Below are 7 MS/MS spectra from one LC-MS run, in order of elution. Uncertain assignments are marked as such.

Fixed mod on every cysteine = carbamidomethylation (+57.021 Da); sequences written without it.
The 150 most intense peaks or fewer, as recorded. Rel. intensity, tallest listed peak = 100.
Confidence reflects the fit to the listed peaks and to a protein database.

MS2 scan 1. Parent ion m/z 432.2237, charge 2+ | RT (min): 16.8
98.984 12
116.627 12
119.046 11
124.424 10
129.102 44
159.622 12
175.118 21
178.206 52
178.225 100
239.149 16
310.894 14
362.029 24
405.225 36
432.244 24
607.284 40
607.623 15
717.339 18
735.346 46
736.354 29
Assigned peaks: 175.118 (y1), 239.149 (b2-H2O), 405.225 (y3), 607.284 (y5), 717.339 (y6-H2O), 735.346 (y6), 736.354 (y6 isotope)
Sequence: KQSDVMR [strong]
Precursor mass error: -0.3 ppm
Organism: Homo sapiens

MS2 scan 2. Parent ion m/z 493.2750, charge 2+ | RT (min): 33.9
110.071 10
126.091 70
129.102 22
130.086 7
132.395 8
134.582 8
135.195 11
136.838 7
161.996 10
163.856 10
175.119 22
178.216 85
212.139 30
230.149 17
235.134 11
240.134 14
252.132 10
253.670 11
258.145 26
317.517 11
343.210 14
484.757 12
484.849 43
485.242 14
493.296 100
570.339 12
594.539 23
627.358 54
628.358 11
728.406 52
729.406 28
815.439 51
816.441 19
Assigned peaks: none
Sequence: no peptide assigned

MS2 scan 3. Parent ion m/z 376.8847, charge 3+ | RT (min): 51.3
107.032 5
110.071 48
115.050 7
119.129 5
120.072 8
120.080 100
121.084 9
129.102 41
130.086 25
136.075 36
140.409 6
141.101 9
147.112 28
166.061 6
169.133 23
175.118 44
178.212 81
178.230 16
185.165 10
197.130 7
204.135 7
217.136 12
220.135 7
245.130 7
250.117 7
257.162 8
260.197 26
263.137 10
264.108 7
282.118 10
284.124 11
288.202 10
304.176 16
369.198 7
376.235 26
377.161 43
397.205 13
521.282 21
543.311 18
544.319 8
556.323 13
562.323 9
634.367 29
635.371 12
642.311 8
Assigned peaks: none
Sequence: none found

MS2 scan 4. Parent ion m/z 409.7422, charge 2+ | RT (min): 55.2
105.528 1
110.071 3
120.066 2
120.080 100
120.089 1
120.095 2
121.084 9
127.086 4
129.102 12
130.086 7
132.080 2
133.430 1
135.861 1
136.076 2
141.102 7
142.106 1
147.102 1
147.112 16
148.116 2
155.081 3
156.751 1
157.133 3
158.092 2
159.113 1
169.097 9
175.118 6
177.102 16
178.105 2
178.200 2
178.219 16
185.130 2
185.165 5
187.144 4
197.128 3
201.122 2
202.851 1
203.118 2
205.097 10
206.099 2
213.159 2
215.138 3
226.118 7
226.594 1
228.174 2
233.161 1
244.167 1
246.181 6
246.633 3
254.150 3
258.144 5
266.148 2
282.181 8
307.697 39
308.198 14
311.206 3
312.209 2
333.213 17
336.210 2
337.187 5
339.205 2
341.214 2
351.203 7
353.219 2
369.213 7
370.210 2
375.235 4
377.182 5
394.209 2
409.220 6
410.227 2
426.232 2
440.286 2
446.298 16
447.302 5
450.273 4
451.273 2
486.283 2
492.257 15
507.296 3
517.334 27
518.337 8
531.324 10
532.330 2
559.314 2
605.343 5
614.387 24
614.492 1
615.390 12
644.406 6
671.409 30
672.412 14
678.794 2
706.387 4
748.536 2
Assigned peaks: 120.080 (immonium F), 121.084 (immonium F isotope), 127.086 (internal-GP-CO), 129.102 (y1-H2O), 130.086 (y1-NH3), 141.102 (internal-PA-CO), 142.106 (internal-PA-CO isotope), 147.112 (y1), 148.116 (y1 isotope), 155.081 (internal-GP), 157.133 (internal-AL-CO), 169.097 (internal-PA), 177.102 (a2), 178.105 (a2 isotope), 185.130 (internal-AL), 201.122 (internal-LS), 205.097 (b2), 206.099 (b2 isotope), 215.138 (y4-NH3++), 226.118 (internal-GPA), 246.181 (y2), 282.181 (internal-PAL), 307.697 (y6++), 308.198 (y6++ isotope), 333.213 (y3), 336.210 (y7++), 339.205 (internal-GPAL), 369.213 (internal-PALS), 446.298 (y4), 447.302 (y4 isotope), 517.334 (y5), 518.337 (y5 isotope), 614.387 (y6), 615.390 (y6 isotope), 671.409 (y7), 672.412 (y7 isotope)
Sequence: FGPALSVK [very strong]
Precursor mass error: +0.1 ppm

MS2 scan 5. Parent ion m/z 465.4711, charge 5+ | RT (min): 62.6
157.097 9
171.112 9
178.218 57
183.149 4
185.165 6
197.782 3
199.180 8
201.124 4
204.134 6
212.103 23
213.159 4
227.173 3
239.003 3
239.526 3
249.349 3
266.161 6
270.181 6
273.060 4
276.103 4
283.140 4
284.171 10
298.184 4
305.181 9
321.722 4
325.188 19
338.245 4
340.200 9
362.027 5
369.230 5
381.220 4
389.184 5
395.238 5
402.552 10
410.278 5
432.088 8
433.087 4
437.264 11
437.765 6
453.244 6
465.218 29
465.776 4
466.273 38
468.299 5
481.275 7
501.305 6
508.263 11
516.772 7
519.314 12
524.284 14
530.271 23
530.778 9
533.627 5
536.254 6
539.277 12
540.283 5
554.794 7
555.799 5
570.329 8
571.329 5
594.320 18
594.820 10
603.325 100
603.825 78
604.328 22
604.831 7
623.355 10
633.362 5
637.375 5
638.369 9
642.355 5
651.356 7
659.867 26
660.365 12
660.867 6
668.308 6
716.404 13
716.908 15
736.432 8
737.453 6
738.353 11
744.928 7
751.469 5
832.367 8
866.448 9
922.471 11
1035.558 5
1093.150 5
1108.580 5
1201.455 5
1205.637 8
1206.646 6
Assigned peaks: none
Sequence: none found

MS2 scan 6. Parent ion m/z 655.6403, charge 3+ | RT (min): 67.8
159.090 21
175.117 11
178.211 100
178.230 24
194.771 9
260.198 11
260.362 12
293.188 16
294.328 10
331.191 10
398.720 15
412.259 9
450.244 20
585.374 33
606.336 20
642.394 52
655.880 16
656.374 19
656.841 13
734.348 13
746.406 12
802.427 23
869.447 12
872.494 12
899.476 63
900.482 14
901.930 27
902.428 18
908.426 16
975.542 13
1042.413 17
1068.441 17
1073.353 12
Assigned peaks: none
Sequence: none found

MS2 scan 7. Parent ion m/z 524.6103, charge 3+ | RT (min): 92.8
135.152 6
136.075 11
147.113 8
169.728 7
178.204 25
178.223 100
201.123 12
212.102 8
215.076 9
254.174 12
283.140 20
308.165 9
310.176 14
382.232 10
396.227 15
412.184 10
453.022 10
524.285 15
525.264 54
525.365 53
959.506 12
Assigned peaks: none
Sequence: unassigned

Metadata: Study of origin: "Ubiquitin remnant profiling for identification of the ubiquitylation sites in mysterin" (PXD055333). The sample is from Homo sapiens. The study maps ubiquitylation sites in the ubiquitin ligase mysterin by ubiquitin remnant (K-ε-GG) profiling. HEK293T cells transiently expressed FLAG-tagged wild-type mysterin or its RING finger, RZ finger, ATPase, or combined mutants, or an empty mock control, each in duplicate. Sample details: strain: HEK293T; material: cells; genotype: mysterin RING finger and ATPase mutant (H4014N/K2426A/K2775A) overexpression; extract: K-ε-GG ubiquitin remnant peptide enrichment. Protease: trypsin. Instrument: Orbitrap Fusion Lumos, HCD.